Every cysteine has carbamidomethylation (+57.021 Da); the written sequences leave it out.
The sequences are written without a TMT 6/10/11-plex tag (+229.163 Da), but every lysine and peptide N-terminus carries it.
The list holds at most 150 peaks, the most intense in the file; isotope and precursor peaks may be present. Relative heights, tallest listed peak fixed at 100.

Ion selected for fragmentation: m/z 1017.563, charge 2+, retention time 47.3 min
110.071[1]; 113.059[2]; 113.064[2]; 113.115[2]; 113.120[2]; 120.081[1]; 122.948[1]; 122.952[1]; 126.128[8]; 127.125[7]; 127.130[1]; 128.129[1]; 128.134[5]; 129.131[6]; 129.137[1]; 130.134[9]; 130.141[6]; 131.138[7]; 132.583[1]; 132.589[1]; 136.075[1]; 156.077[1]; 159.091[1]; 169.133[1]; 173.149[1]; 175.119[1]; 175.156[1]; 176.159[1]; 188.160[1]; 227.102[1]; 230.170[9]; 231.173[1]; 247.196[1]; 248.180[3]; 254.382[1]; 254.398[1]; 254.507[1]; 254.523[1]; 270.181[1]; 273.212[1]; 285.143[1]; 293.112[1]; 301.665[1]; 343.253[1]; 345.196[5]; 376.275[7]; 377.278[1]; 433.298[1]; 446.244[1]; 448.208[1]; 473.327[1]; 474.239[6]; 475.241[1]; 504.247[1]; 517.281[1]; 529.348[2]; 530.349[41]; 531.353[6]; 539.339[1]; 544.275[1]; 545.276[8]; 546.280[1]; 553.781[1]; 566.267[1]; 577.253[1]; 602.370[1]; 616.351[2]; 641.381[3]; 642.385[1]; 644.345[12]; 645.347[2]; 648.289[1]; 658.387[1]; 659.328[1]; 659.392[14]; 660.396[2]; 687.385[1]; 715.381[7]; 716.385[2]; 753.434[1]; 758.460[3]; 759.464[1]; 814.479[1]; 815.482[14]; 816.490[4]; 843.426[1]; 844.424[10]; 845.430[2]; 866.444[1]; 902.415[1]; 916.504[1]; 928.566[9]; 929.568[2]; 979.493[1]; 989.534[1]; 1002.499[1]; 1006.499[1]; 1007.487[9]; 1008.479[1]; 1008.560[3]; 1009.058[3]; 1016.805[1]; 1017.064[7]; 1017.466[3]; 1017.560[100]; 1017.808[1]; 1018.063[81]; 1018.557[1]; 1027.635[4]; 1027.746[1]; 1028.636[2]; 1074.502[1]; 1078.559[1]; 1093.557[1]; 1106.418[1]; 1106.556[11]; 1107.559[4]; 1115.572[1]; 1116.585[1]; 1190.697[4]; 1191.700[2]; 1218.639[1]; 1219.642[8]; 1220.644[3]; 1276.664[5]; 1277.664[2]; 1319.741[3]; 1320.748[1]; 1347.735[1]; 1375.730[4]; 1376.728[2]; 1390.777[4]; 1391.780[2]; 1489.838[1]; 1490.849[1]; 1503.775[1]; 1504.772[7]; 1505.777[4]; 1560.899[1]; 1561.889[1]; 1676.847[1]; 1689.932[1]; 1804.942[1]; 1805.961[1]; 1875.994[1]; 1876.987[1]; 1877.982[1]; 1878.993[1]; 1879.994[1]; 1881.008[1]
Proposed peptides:
1. DEAVAEYVLGVEPGK	0.99
Explained intensity: 89% | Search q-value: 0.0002
Peak identities: reporter at 126.128; reporter at 127.125; reporter at 127.130; reporter at 128.129; reporter at 128.134; reporter at 129.131; reporter at 129.137; reporter at 130.134; reporter at 130.141; reporter at 131.138; Y immonium at 136.075; internal EP at 227.102; intact tag at 230.170; intact tag M+1 at 231.173; internal VLG at 270.181; internal EY at 293.112; b1 at 345.196; y1 at 376.275; y1 M+1 at 377.278; y2 at 433.298; a2 at 446.244; b2 at 474.239; b2 M+1 at 475.241; a3 at 517.281; y3 at 530.349; y3 M+1 at 531.353; b3 at 545.276; b3 M+1 at 546.280; a4 at 616.351; y4-H2O at 641.381; y4-H2O M+1 at 642.385; b4 at 644.345; b4 M+1 at 645.347; y4 at 659.392; y4 M+1 at 660.396; y11-NH3++ at 687.385; b5 at 715.381; b5 M+1 at 716.385; y5 at 758.460; y5 M+1 at 759.464; y6 at 815.482; y6 M+1 at 816.490; b6 at 844.424; b6 M+1 at 845.430; y7 at 928.566; y7 M+1 at 929.568; a7 at 979.493; b7 at 1007.487; precursor-H2O++ at 1008.560; precursor-H2O++ M+1 at 1009.058; precursor++ at 1017.560; precursor++ M+1 at 1018.063; precursor++ M+2 at 1018.557; y8 at 1027.635; y8 M+1 at 1028.636; a8 at 1078.559; b8 at 1106.556; b8 M+1 at 1107.559; y9 at 1190.697; y9 M+1 at 1191.700; b9 at 1219.642; b9 M+1 at 1220.644; b10 at 1276.664; b10 M+1 at 1277.664; y10 at 1319.741; y10 M+1 at 1320.748; a11 at 1347.735; b11 at 1375.730; b11 M+1 at 1376.728; y11 at 1390.777; y11 M+1 at 1391.780; y12 at 1489.838; y12 M+1 at 1490.849; b12 at 1504.772; b12 M+1 at 1505.777; y14 at 1689.932

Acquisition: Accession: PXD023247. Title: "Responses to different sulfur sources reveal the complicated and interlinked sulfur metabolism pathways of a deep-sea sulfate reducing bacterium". Material from Oceanidesulfovibrio marinus was analysed. Experimental condition: run type: fraction series; strain: CS1; material: cells. Protein digestion was performed with trypsin. Instrument and fragmentation method: Q Exactive Plus, HCD.